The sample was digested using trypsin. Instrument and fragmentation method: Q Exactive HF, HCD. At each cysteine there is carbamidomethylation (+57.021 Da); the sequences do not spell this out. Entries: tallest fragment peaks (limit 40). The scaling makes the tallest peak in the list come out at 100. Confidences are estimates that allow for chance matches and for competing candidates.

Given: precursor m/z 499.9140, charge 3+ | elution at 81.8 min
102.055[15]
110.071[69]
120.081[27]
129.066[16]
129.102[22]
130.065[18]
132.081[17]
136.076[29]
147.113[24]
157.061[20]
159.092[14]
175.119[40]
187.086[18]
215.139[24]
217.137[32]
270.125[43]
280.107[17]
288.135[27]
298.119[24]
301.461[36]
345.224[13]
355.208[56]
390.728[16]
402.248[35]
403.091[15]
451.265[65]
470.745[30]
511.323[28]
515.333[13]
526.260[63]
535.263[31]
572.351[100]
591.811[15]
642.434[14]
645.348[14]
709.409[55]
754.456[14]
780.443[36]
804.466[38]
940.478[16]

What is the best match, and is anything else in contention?
EWIECAHGIGGIR
Confidence in the match: high

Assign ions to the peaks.
m/z 102.06: a1
m/z 110.07: Imm-H
m/z 159.09: Imm-W
m/z 175.12: y1
m/z 288.14: a2
m/z 298.12: b2-H2O
m/z 345.22: y3
m/z 355.21: y7 2+
m/z 390.73: y8 2+
m/z 402.25: y4
m/z 470.75: y9 2+
m/z 515.33: y5
m/z 526.26: y10-H2O 2+
m/z 535.26: y10 2+
m/z 572.35: y6
m/z 591.81: y11 2+
m/z 709.41: y7
m/z 780.44: y8
m/z 940.48: y9

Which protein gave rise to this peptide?
NADH dehydrogenase [ubiquinone] iron-sulfur protein 5 (NDUFS5, A0A4X1VX77), residues 39 to 51.